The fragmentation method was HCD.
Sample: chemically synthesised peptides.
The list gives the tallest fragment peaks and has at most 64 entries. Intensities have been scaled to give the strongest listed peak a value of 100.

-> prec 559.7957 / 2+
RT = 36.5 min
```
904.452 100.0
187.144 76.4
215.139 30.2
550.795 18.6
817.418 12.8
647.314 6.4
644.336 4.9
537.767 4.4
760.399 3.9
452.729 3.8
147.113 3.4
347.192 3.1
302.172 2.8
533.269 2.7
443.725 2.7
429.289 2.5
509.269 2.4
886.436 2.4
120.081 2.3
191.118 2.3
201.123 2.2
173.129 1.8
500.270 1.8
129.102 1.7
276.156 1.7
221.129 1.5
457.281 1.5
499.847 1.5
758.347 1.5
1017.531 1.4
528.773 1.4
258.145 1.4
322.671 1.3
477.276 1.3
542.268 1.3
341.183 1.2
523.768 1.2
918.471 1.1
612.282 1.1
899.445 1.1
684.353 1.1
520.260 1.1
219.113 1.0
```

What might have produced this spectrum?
{"TLSGLNWAEK": "99%"}

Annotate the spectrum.
  129.102 y(1)-H2O
  147.113 y(1)
  173.129 LS-CO internal
  187.144 a(2)
  201.123 LS internal
  215.139 b(2)
  258.145 y(2)-H2O
  276.156 y(2)
  302.172 b(3)
  341.183 b(4)-H2O
  347.192 y(3)
  443.725 y(8)-H2O^2
  452.729 y(8)^2
  500.270 y(9)-H2O^2
  509.269 y(9)^2
  533.269 y(4)
  550.795 precursor-H2O^2
  647.314 y(5)
  760.399 y(6)
  817.418 y(7)
  886.436 y(8)-H2O
  904.452 y(8)
  1017.531 y(9)

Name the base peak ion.
The ion at m/z 904.452 is y(8), corresponding to the last 8 residues (SGLNWAEK), charge 1+.

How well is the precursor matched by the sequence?
Computed m/z 559.7957, giving +0.1 ppm error.

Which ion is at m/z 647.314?
At m/z 647.314 the ion is y(5), which denotes the last 5 residues (NWAEK), charge 1+.